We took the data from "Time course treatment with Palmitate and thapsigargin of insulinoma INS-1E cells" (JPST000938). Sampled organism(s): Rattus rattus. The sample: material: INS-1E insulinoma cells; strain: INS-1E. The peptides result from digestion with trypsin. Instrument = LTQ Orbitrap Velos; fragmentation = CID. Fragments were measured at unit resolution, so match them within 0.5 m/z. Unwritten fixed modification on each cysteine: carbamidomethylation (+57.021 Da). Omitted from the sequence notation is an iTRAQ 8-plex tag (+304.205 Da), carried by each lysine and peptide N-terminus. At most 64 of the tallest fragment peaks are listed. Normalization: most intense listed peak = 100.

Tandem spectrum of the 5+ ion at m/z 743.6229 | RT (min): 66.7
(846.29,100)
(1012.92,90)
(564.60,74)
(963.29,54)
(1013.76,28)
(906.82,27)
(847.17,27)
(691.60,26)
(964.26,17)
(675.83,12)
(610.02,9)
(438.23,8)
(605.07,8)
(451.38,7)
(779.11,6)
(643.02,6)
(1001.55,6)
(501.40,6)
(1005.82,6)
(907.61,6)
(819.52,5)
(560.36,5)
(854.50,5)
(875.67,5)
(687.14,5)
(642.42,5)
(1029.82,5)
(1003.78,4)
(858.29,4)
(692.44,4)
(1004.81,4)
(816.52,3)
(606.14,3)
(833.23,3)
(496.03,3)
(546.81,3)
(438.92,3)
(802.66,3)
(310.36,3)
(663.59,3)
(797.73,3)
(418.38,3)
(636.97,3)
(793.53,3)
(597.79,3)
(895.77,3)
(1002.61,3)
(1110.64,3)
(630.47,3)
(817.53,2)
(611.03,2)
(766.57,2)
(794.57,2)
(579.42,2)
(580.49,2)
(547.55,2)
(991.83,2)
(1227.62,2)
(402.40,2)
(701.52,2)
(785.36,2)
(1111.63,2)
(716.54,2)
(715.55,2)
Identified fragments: {"y5": 875.67, "y5²⁺": 438.23, "y8²⁺ +VED": 610.02, "y9²⁺ +Y": 691.60, "y12²⁺ +PLV": 846.29, "b1 +I": 418.38, "b3 +VL": 630.47, "b13²⁺": 906.82, "b14²⁺ +L": 963.29, "b15²⁺ +V": 1012.92}
Rank 1: IVLLDESFHPLNELVPLVYVEDPKGNR
Match probability: 0.90
Explained intensity: 49%
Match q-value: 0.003
Protein match: Alpha-2-macroglobulin (A2M, Q7SIH1)
Measured neutral mass: 3713.078 Da
Residues the ladder does not order: V2-L3, L4-E13, P16-V18, V20-D22, P23-R27